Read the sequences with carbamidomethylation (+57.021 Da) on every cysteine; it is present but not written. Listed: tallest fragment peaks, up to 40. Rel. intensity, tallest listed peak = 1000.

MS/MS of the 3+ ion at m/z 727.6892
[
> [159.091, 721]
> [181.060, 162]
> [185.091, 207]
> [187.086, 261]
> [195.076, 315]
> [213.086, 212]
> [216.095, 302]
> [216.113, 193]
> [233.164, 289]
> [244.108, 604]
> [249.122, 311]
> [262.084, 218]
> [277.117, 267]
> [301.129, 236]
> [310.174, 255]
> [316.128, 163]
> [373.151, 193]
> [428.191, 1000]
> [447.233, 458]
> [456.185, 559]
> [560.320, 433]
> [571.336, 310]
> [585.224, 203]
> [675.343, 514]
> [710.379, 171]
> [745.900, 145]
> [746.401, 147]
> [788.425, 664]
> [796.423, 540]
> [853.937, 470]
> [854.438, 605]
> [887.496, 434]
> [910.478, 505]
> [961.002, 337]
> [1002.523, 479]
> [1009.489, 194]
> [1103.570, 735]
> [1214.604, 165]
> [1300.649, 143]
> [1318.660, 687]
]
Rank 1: ETGWEFISQTDVLDLHYK (0.99)
PTMs: none | Mass error: +1.5 ppm | Bond coverage: 10 of 17 | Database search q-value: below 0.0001 | Protein: Proteasome subunit beta (MEDL_25257, A0A8S3RX24) | Protein positions: 249-266 | Stretches of unproven order: E1-W4, E5-I7, S8-Q9, Y17-K18
Matched peaks: {"310.17": "y2", "447.23": "y3", "560.32": "y4", "675.34": "y5", "788.43": "y6", "887.50": "y7", "1002.52": "y8", "1103.57": "y9", "1318.66": "y11", "854.44": "y14++", "1214.60": "y10-NH3", "1300.65": "y11-H2O", "213.09": "b2-H2O", "456.19": "b4-H2O", "585.22": "b5-H2O", "216.10": "internal SQ", "216.11": "internal GW-CO", "244.11": "internal GW", "249.12": "internal EF-CO", "277.12": "internal EF", "301.13": "internal HY", "316.13": "internal WE", "373.15": "internal GWE", "159.09": "immonium W"}

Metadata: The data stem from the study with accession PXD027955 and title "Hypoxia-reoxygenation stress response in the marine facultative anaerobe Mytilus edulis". Sampled organism(s): Mytilus edulis. The study tests how isolated mitochondria of the blue mussel respond to acute hypoxia-reoxygenation stress (10 min anoxia then 15 min reoxygenation) compared with normoxic controls. Enriched mitochondrial phosphoproteins were analysed by label-free LC-MS/MS in five biological replicates per condition. Sample conditions: material: digestive gland mitochondria; extract: phosphoprotein enrichment; treatment: normoxic control. Enzyme: trypsin. Instrument: Q Exactive.